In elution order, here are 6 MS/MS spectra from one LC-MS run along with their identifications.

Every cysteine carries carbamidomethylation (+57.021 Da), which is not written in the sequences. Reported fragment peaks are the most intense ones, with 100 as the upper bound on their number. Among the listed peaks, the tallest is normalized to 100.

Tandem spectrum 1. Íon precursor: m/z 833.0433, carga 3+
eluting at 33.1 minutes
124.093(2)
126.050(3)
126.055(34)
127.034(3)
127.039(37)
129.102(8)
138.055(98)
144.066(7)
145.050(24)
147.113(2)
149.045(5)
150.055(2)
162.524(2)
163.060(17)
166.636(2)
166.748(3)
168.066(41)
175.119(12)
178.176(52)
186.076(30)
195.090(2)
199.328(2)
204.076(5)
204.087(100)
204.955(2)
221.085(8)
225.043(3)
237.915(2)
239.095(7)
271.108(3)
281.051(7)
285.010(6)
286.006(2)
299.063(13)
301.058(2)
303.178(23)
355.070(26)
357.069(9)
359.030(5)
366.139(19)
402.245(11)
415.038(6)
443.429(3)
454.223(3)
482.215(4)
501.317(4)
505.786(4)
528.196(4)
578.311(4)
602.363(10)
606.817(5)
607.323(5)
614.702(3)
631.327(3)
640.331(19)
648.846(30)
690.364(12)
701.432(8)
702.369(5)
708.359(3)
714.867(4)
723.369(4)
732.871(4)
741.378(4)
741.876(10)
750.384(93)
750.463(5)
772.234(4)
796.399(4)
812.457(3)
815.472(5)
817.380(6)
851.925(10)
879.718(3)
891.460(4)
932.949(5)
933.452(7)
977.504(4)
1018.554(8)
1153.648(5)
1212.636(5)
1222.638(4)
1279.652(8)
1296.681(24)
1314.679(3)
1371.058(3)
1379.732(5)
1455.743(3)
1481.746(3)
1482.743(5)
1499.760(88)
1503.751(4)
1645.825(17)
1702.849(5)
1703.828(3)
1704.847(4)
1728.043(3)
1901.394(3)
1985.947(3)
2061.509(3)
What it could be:
#1 WTGHN[+1200.4280]VTVVQR (90%)
What each peak is: 175.119 (y1 +R); 303.178 (y2 +Q); 402.245 (y3 +V); 501.317 (y4 +V); 602.363 (y5 +T); 701.432 (y6 +V); 815.472 (y7 +N); 482.215 (b4); 454.223 (a4); 138.055 (HexNAc fragment oxonium); 144.066 (HexNAc fragment oxonium); 168.066 (HexNAc-2H2O oxonium); 186.076 (HexNAc-H2O oxonium); 204.087 (HexNAc oxonium); 366.139 (HexHexNAc oxonium); 528.196 (Hex2HexNAc oxonium); 648.846 (Y0++); 750.384 (Y1++); 851.925 (Y2++); 932.949 (Y3++); 1296.681 (Y0); 1499.760 (Y1); 1645.825 (Y1+Fuc); 1702.849 (Y2); 195.090 (internal-GH); 933.452 (Y3++ M+1)

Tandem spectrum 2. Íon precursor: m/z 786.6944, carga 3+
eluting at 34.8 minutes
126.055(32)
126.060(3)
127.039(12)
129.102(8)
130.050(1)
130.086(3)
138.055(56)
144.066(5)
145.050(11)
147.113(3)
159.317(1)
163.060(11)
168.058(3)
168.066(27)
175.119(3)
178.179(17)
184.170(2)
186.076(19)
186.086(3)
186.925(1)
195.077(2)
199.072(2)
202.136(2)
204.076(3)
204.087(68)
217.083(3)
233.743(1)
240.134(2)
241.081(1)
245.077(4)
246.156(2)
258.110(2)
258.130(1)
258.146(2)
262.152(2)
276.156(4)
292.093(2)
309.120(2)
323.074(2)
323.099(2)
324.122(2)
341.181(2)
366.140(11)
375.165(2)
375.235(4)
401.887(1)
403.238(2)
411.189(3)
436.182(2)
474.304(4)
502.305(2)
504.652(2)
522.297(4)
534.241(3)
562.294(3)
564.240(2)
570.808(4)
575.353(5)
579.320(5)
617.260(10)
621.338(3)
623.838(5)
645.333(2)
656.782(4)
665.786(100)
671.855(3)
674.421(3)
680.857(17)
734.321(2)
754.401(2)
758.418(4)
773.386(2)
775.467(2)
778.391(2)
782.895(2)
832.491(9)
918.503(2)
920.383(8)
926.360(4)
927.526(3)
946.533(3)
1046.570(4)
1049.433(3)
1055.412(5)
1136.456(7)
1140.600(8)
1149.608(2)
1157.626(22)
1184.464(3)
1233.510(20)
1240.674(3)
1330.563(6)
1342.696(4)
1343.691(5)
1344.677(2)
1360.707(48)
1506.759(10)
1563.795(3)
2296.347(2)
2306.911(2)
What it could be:
#1 NPN[+1200.4280]GTVTVISR (90%)
What each peak is: 175.119 (y1 +R); 262.152 (y2 +S); 375.235 (y3 +I); 474.304 (y4 +V); 575.353 (y5 +T); 674.421 (y6 +V); 775.467 (y7 +T); 832.491 (y8 +G); 946.533 (y9 +N); 522.297 (y10++ +P); 195.077 (b2-NH3); 309.120 (b3-NH3); 138.055 (HexNAc fragment oxonium); 144.066 (HexNAc fragment oxonium); 168.066 (HexNAc-2H2O oxonium); 186.076 (HexNAc-H2O oxonium); 204.087 (HexNAc oxonium); 366.140 (HexHexNAc oxonium); 579.320 (Y0++); 680.857 (Y1++); 1157.626 (Y0); 1360.707 (Y1); 1506.759 (Y1+Fuc); 1563.795 (Y2); 240.134 (internal-GTV-H2O); 258.146 (internal-GTV)

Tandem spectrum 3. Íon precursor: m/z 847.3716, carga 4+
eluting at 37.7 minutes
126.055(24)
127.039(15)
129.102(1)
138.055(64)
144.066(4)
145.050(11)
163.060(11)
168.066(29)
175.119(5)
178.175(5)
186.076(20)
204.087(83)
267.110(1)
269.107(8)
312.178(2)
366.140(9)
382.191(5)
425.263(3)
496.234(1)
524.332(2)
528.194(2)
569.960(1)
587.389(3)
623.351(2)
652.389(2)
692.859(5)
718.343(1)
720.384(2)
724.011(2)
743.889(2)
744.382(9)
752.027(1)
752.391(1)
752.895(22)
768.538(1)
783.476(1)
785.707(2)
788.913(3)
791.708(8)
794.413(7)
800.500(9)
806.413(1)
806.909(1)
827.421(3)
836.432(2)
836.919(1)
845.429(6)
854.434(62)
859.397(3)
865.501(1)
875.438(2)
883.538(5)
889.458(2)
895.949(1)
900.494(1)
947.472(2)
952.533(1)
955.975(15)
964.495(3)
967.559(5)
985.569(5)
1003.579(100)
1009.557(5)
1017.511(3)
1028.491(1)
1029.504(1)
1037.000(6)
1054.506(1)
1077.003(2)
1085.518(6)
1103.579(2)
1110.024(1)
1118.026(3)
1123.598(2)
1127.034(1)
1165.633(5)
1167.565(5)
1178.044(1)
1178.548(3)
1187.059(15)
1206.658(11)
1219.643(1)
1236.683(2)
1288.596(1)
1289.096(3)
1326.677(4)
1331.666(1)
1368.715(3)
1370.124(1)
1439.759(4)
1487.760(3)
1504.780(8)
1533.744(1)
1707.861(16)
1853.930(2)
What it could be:
#1 MHINGSNVQVLHR plus an N-glycan near 1882 Da; its composition is open (90%)
What each peak is: 175.119 (y1 +R); 312.178 (y2 +H); 425.263 (y3 +L); 524.332 (y4 +V); 652.389 (y5 +Q); 865.501 (y7 +NV); 952.533 (y8 +S); 1009.557 (y9 +G); 1123.598 (y10 +N); 1236.683 (y11 +I); 269.107 (b2 +MH); 382.191 (b3 +I); 496.234 (b4 +N); 138.055 (HexNAc fragment oxonium); 144.066 (HexNAc fragment oxonium); 168.066 (HexNAc-2H2O oxonium); 186.076 (HexNAc-H2O oxonium); 204.087 (HexNAc oxonium); 366.140 (HexHexNAc oxonium); 528.194 (Hex2HexNAc oxonium); 569.960 (Y1+++); 752.895 (Y0++); 854.434 (Y1++); 955.975 (Y2++); 1037.000 (Y3++); 1118.026 (Y4++); 1504.780 (Y0); 1707.861 (Y1); 1853.930 (Y1+Fuc)

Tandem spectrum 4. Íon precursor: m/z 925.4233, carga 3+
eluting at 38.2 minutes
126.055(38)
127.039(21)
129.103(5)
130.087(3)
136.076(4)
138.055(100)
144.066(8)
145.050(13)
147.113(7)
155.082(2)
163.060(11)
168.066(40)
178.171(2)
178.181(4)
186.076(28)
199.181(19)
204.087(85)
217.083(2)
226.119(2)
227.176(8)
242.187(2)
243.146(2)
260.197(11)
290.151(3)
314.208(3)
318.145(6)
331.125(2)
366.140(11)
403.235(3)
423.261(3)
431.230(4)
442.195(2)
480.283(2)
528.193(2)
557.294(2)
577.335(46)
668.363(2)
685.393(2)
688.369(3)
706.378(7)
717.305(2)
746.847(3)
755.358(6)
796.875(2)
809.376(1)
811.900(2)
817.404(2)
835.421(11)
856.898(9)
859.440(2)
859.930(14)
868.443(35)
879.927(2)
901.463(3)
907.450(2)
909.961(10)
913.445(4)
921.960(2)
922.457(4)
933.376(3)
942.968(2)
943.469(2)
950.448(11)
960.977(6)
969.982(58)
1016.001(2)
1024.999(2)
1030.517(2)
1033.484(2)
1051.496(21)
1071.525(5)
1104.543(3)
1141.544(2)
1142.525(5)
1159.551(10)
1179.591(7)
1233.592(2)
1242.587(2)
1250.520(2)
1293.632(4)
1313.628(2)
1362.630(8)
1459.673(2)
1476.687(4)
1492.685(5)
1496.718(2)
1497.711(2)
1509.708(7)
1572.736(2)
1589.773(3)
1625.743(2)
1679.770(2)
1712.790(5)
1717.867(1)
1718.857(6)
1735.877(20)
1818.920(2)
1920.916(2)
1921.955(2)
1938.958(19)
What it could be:
#1 IISENKTDEEPGYIK with an N-glycan of about 1038 Da, composition not settled (90%)
What each peak is: 147.113 (y1 +K); 260.197 (y2 +I); 423.261 (y3 +Y); 480.283 (y4 +G); 577.335 (y5 +P); 706.378 (y6 +E); 835.421 (y7 +E); 950.448 (y8 +D); 1051.496 (y9 +T); 1179.591 (y10 +K); 1293.632 (y11 +N); 1509.708 (y13 +SE); 755.358 (y13++); 811.900 (y14++ +I); 227.176 (b2 +II); 314.208 (b3 +S); 557.294 (b5 +EN); 685.393 (b6 +K); 901.463 (b8 +TD); 1159.551 (b10 +EE); 1313.628 (b12 +PG); 1476.687 (b13 +Y); 1589.773 (b14 +I); 129.103 (y1-H2O); 130.087 (y1-NH3); 242.187 (y2-H2O); 688.369 (y6-H2O); 817.404 (y7-H2O); 1033.484 (y9-H2O); 1492.685 (y13-NH3); 746.847 (y13-NH3++); 668.363 (b6-NH3); 1141.544 (b10-H2O); 1142.525 (b10-NH3); 1459.673 (b13-NH3); 1572.736 (b14-NH3); 199.181 (a2); 138.055 (HexNAc fragment oxonium); 144.066 (HexNAc fragment oxonium); 168.066 (HexNAc-2H2O oxonium); 186.076 (HexNAc-H2O oxonium); 204.087 (HexNAc oxonium); 366.140 (HexHexNAc oxonium); 528.193 (Hex2HexNAc oxonium); 868.443 (Y0++); 969.982 (Y1++); 1071.525 (Y2++); 1735.877 (Y0); 1938.958 (Y1); 155.082 (internal-PG); 217.083 (internal-SE); 243.146 (internal-NK); 318.145 (internal-PGY); 331.125 (internal-SEN); 431.230 (internal-PGYI); 136.076 (Imm-Y)

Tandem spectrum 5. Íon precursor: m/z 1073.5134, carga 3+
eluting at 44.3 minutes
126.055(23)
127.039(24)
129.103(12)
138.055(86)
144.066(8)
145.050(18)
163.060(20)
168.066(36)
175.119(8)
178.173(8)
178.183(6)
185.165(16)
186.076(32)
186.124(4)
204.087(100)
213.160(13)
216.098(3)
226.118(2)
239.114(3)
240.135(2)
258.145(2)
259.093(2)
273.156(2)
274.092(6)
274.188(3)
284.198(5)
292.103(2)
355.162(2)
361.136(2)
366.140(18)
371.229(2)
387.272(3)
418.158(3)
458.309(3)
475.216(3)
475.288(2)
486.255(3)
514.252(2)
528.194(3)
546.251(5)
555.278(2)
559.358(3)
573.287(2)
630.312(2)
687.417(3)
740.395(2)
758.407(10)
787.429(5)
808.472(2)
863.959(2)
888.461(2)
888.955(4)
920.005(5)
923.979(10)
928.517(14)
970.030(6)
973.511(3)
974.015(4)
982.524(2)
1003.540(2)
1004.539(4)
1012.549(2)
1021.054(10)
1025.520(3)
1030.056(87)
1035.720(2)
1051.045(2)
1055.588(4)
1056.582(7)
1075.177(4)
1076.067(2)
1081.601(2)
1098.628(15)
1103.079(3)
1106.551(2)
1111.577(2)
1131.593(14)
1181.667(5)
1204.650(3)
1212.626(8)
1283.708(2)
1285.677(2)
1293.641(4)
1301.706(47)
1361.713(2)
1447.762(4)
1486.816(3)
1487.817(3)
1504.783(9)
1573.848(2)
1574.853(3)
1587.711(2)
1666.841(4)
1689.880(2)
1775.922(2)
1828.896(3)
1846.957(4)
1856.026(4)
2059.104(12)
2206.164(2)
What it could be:
#1 IVASDSGKPSLNQTALVR plus an N-glycan near 1363 Da; its composition is open (90%)
What each peak is: 175.119 (y1 +R); 274.188 (y2 +V); 387.272 (y3 +L); 458.309 (y4 +A); 559.358 (y5 +T); 687.417 (y6 +Q); 1098.628 (y10); 213.160 (b2 +IV); 284.198 (b3 +A); 371.229 (b4 +S); 486.255 (b5 +D); 573.287 (b6 +S); 630.312 (b7 +G); 758.407 (b8 +K); 1081.601 (y10-NH3); 555.278 (b6-H2O); 740.395 (b8-H2O); 185.165 (a2); 138.055 (HexNAc fragment oxonium); 144.066 (HexNAc fragment oxonium); 168.066 (HexNAc-2H2O oxonium); 186.076 (HexNAc-H2O oxonium); 204.087 (HexNAc oxonium); 366.140 (HexHexNAc oxonium); 528.194 (Hex2HexNAc oxonium); 928.517 (Y0++); 1030.056 (Y1++); 1103.079 (Y1+Fuc++); 1131.593 (Y2++); 1212.626 (Y3++); 1293.641 (Y4++); 1856.026 (Y0); 2059.104 (Y1); 186.124 (internal-GK); 240.135 (internal-VAS-H2O); 258.145 (internal-VAS); 273.156 (internal-SGK); 361.136 (internal-ASDS)

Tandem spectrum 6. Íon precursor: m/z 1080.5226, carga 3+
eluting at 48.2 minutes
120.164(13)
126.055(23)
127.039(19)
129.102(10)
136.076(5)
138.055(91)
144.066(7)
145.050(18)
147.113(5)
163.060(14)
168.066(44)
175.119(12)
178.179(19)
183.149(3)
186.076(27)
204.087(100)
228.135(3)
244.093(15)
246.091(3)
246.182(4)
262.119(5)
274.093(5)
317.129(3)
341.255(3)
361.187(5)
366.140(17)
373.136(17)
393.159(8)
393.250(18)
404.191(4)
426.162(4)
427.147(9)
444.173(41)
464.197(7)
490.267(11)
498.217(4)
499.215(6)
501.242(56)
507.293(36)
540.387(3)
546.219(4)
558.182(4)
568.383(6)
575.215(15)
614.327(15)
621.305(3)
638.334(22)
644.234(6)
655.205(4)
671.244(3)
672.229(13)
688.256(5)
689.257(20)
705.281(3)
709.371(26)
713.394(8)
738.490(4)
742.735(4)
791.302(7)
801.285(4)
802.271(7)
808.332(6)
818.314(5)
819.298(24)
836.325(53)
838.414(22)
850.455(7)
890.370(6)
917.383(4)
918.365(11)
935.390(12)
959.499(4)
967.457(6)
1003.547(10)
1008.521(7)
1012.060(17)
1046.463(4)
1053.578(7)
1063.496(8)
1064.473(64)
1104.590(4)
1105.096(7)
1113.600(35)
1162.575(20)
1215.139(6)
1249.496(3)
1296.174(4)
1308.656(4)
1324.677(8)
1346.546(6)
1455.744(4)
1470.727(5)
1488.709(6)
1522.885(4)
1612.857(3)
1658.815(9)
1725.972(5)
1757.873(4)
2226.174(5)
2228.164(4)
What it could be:
#1 KLVQVGIYN[+1216.4229]GTHVIPNDR (90%)
What each peak is: 175.119 (y1 +R); 404.191 (y3 +ND); 501.242 (y4 +P); 614.327 (y5 +I); 713.394 (y6 +V); 850.455 (y7 +H); 1008.521 (y9 +GT); 1455.744 (y13); 341.255 (b3 +KLV); 568.383 (b5 +QV); 738.490 (b7 +GI); 1522.885 (b14); 540.387 (a5); 138.055 (HexNAc fragment oxonium); 144.066 (HexNAc fragment oxonium); 168.066 (HexNAc-2H2O oxonium); 186.076 (HexNAc-H2O oxonium); 204.087 (HexNAc oxonium); 366.140 (HexHexNAc oxonium); 742.735 (Y1+++); 1012.060 (Y0++); 1113.600 (Y1++); 1215.139 (Y2++); 1296.174 (Y3++); 2226.174 (Y1); 136.076 (Imm-Y)

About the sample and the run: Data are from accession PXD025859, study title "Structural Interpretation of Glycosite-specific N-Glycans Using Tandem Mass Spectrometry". Sample details: organism: Mus musculus; material: brain; treatment: hexosaminidase. Digestion of the proteins employed trypsin. Fragmentation: HCD; instrument: Orbitrap Fusion Lumos.